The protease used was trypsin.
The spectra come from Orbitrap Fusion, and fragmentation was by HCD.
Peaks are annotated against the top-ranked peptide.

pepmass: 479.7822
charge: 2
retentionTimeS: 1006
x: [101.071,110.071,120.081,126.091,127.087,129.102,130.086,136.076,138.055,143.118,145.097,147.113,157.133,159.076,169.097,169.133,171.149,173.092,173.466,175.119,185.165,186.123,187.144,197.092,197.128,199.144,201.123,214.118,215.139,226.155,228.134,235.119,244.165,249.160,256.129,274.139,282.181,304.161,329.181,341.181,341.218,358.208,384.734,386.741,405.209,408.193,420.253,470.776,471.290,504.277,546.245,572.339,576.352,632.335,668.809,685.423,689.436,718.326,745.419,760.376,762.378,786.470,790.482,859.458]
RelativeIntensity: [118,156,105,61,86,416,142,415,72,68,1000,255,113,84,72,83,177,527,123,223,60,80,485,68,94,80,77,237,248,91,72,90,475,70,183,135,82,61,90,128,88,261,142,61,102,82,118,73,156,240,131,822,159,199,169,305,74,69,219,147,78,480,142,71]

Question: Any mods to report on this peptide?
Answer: None to report.

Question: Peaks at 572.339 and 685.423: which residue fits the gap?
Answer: It works out to 113.084, which fits leucine or isoleucine (L/I) (residue mass 113.084).

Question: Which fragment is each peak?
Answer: 147.113 [y1] | 244.165 [y2] | 358.208 [y3] | 471.290 [y4] | 572.339 [y5] | 685.423 [y6] | 786.470 [y7] | 173.092 [b2] | 274.139 [b3] | 129.102 [y1-H2O] | 130.086 [y1-NH3] | 226.155 [y2-H2O] | 341.181 [y3-NH3] | 384.734 [y7-H2O²⁺] | 420.253 [y8-H2O²⁺] | 256.129 [b3-H2O] | 145.097 [a2] | 470.776 [p-H2O²⁺] | 187.144 [int(TI-CO)] | 197.128 [int(TI-H2O)] | 215.139 [int(TI)] | 228.134 [int(IN)] | 329.181 [int(TIN)]

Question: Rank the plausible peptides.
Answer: TATITINPK
Confidence in the match: high

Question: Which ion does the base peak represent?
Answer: Identity of m/z 145.097: a2 - the first 2 residues (TA), charge 1+, minus CO.

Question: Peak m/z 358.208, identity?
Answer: m/z 358.208 is identified as y3, representing the last 3 residues (NPK), charge 1+.